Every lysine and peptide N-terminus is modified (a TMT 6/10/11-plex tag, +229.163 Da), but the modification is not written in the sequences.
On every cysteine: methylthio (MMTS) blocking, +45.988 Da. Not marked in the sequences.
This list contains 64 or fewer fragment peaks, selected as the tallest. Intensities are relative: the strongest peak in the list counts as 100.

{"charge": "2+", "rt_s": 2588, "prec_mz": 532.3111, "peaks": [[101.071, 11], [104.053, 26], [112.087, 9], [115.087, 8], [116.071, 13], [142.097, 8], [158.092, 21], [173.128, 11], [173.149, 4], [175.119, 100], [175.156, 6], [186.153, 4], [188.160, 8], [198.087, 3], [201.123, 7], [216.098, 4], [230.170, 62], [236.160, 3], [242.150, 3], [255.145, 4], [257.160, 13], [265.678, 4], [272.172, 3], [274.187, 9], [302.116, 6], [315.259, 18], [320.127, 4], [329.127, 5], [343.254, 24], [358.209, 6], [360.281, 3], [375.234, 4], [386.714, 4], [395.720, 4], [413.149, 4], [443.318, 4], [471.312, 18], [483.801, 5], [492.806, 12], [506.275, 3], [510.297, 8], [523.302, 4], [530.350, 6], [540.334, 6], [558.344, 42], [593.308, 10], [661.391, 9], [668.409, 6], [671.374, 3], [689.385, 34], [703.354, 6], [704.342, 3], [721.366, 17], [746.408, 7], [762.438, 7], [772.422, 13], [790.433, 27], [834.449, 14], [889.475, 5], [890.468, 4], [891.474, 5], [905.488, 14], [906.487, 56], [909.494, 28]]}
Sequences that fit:
* LQSMTVR (almost certain)
Mods: only the fixed ones
Calculated monoisotopic mass: 1062.6059 Da
Precursor error: +1.7 ppm
Backbone bonds with an ion: 6 of 6
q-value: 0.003
Order not fixed by the main ion series: none
Annotated peaks: 175.119: y1; 274.187: y2; 375.234: y3; 506.275: y4; 593.308: y5; 721.366: y6; 343.254: b1; 471.312: b2; 558.344: b3; 689.385: b4; 790.433: b5; 158.092: y1-NH3; 257.160: y2-NH3; 358.209: y3-NH3; 703.354: y6-H2O; 704.342: y6-NH3; 540.334: b3-H2O; 671.374: b4-H2O; 772.422: b5-H2O; 315.259: a1; 443.318: a2; 530.350: a3; 661.391: a4; 762.438: a5; 523.302: p-H2O^2; 173.128: int(TV-CO); 198.087: int(QS-H2O); 201.123: int(TV); 216.098: int(QS); 302.116: int(SMT-H2O); 320.127: int(SMT); 101.071: immonium Q; 104.053: immonium M; 112.087: immonium R-NH3; 230.170: whole tag

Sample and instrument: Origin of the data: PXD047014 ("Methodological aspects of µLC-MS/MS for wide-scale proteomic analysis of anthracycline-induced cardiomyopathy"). Organism of origin: Oryctolagus cuniculus. Sample conditions: strain: New Zealand White; material: left ventricular myocardium; tmt channels: daunorubicin-treated and saline control, 3 animals each. Digestion enzyme: trypsin. Precursors were fragmented using HCD; instrument: Q Exactive.